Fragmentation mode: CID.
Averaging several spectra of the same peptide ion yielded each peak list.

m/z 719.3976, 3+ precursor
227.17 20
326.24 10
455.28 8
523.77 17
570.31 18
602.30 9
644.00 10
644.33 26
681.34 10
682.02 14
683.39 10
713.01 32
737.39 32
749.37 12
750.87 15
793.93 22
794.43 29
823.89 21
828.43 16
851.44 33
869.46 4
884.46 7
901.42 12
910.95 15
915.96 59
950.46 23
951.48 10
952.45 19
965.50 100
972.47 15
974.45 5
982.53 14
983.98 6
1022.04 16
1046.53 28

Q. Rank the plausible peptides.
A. {"LLVEDIGELKPTVFC[Carbamidomethyl]AVPR": "99%"}

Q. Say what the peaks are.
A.
b2: 227.17
b3: 326.24
b4: 455.28
y9 2+: 523.77
b5: 570.31
y5: 602.30
y17 3+: 644.00
b6: 683.39
y13 2+: 737.39
y6: 749.37
y14 2+: 793.93
y14 2+ M+1: 794.43
y15 2+: 851.44
b8: 869.46
b16-H2O 2+: 884.46
y16 2+: 915.96
y17 2+: 965.50
b9: 982.53
y18 2+: 1022.04
y9: 1046.53